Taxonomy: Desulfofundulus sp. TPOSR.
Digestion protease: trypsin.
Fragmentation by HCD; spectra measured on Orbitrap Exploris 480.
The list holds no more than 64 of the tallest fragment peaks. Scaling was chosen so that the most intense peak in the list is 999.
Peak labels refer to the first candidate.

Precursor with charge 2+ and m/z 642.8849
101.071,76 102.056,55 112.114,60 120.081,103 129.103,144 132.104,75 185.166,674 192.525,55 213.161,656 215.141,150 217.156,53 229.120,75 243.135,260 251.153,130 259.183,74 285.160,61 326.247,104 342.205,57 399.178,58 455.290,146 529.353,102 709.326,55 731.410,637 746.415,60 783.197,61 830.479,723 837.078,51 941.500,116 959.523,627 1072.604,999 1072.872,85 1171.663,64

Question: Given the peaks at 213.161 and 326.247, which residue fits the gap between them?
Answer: Observed difference: 113.086. Matching residue: leucine or isoleucine (L/I). Residue mass: 113.084.

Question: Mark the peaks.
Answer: y1 at 132.104, y5 at 529.353, y7 at 731.410, y8 at 830.479, y9 at 959.523, y10 at 1072.604, y11 at 1171.663, b2 at 213.161, b3 at 326.247, b4 at 455.290, y9-H2O at 941.500, a2 at 185.166, int. LE-CO at 215.141, int. EV at 229.120, int. LE at 243.135, int. VLE at 342.205, E immonium at 102.056

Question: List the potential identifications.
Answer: LVLEVSDRIGAL
Posterior probability: 99%
Runners-up: n/a

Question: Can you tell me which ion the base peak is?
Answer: Ion: y10. m/z: 1072.604. Corresponds to the last 10 residues (LEVSDRIGAL), charge 1+.